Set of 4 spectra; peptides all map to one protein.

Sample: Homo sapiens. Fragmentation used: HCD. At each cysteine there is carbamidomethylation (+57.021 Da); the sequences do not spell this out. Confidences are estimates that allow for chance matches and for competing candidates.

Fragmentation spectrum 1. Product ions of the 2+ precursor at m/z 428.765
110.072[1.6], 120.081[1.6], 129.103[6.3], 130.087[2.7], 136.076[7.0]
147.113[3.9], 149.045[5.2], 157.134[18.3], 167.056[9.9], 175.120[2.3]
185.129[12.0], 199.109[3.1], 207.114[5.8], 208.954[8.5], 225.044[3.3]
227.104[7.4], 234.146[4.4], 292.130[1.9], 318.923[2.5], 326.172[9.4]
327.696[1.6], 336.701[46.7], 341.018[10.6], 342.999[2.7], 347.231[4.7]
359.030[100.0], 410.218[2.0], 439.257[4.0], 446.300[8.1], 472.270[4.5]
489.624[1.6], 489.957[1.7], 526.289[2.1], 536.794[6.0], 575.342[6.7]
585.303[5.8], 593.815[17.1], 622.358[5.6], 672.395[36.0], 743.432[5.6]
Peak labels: 129.103 (y(1)-H2O), 130.087 (y(1)-NH3), 147.113 (y(1)), 157.134 (a(2)), 185.129 (b(2)), 234.146 (y(2)), 326.172 (int PEV), 327.696 (y(6)-H2O(2+)), 336.701 (y(6)(2+)), 347.231 (y(3)), 439.257 (int PEVL), 446.300 (y(4)), 526.289 (int PEVLS), 575.342 (y(5)), 672.395 (y(6)), 743.432 (y(7))
Assignment: IAPEVLSK
Reliability: almost certain, 99%

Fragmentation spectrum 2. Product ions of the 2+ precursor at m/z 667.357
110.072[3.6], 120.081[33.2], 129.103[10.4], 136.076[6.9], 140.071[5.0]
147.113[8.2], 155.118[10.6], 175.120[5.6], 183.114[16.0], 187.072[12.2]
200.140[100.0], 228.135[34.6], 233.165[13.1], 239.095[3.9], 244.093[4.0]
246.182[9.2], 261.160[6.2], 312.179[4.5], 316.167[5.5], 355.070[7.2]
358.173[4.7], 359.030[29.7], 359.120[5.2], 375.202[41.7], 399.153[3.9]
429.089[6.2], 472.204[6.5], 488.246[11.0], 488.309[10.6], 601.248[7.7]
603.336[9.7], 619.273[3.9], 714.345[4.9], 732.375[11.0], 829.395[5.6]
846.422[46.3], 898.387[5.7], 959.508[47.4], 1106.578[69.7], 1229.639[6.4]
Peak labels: 120.081 (immonium F), 129.103 (y(1)-H2O), 147.113 (y(1)), 200.140 (a(2)), 228.135 (b(2)), 233.165 (int LF-CO), 244.093 (int NE), 246.182 (y(2)), 261.160 (int LF), 358.173 (b(3)-NH3), 359.120 (int NED), 375.202 (b(3)), 472.204 (int LNED), 488.309 (y(4)), 603.336 (y(5)), 714.345 (b(6)-NH3), 732.375 (y(6)), 829.395 (y(7)-NH3), 846.422 (y(7)), 959.508 (y(8)), 1106.578 (y(9))
Assignment: NLFLNEDLEVK
Reliability: almost certain, 99%

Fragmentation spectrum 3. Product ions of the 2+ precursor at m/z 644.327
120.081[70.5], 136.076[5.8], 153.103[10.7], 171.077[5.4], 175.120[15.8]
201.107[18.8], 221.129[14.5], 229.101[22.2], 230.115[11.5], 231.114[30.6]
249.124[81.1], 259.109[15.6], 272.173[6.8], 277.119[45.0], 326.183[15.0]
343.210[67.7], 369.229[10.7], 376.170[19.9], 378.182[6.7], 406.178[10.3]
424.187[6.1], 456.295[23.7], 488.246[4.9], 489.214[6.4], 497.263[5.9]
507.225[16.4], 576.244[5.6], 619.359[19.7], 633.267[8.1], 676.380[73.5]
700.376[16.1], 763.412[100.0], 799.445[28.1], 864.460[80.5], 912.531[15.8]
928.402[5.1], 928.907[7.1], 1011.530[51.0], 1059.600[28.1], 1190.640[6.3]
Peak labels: 120.081 (immonium F), 136.076 (immonium Y), 175.120 (y(1)), 249.124 (a(2)), 259.109 (b(2)-H2O), 277.119 (b(2)), 326.183 (y(3)-NH3), 343.210 (y(3)), 406.178 (b(3)-H2O), 424.187 (b(3)), 456.295 (y(4)), 497.263 (y(9)-H2O(2+)), 507.225 (b(4)-H2O), 619.359 (y(5)), 676.380 (y(6)), 763.412 (y(7)), 864.460 (y(8)), 1011.530 (y(9))
Assignment: EFFTSGYIPAR
Reliability: almost certain, 99%

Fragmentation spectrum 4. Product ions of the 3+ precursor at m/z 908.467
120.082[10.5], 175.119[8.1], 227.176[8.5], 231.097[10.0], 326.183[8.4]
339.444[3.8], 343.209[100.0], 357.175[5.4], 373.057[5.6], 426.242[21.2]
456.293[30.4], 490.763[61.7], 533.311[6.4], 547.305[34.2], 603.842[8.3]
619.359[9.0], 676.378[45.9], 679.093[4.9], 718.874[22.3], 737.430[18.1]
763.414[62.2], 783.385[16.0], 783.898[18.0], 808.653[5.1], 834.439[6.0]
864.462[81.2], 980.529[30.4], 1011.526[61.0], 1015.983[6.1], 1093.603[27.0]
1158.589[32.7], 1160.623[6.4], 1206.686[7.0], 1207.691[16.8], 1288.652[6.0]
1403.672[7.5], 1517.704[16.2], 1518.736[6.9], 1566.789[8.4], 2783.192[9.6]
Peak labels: 120.082 (immonium F), 175.119 (y(1)), 227.176 (int LL), 326.183 (y(3)-NH3), 343.209 (y(3)), 357.175 (int INE), 426.242 (b(4)), 456.293 (y(4)), 490.763 (b(9)(2+)), 547.305 (b(10)(2+)), 603.842 (b(11)(2+)), 619.359 (y(5)), 676.378 (y(6)), 718.874 (b(13)(2+)), 737.430 (b(7)), 763.414 (y(7)), 834.439 (b(8)-NH3), 864.462 (y(8)), 1011.526 (y(9)), 1015.983 (b(18)-NH3(2+)), 1093.603 (b(10)), 1158.589 (y(10)), 1206.686 (b(11)), 1517.704 (y(13))
Assignment: PTARPTINELLN(deam)DEFFTSGYIPAR
Reliability: almost certain, 99%

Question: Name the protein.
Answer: Serine/threonine-protein kinase PLK1 (PLK1, P53350).

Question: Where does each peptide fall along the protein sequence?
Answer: NLFLNEDLEVK (181-191), IAPEVLSK (218-225), PTARPTINELLNDEFFTSGYIPAR (290-313), EFFTSGYIPAR (303-313).

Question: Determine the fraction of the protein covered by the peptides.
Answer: 43 out of 603 residues (7%).